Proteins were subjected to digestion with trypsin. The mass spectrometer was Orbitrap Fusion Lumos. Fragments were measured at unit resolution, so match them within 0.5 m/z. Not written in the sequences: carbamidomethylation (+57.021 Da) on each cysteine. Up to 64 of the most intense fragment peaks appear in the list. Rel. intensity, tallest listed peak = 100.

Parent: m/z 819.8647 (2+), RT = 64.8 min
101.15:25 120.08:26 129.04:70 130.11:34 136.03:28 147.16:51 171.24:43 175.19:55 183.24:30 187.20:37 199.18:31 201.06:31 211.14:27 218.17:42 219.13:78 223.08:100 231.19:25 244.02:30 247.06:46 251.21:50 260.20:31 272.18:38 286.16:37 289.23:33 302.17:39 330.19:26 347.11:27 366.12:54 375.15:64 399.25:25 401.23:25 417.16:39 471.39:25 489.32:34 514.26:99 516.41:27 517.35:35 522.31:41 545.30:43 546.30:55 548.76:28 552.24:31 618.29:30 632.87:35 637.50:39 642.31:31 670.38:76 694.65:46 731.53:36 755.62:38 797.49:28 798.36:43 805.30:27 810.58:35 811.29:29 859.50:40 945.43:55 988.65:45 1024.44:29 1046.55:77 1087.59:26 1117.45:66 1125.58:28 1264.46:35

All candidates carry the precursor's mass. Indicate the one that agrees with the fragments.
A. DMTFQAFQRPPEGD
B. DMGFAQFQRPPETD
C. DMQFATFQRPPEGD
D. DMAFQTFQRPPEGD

It is C, DMQFATFQRPPEGD.

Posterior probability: 99%
Annotation: {"417.16": "y4", "514.26": "y5", "670.38": "y6", "798.36": "y7", "945.43": "y8", "1046.55": "y9", "1117.45": "y10", "1264.46": "y11", "632.87": "y11^2", "247.06": "b2", "375.15": "b3", "522.31": "b4", "1125.58": "b9", "399.25": "y4-18", "219.13": "a2", "347.11": "a3", "810.58": "p-18^2", "120.08": "imm F"}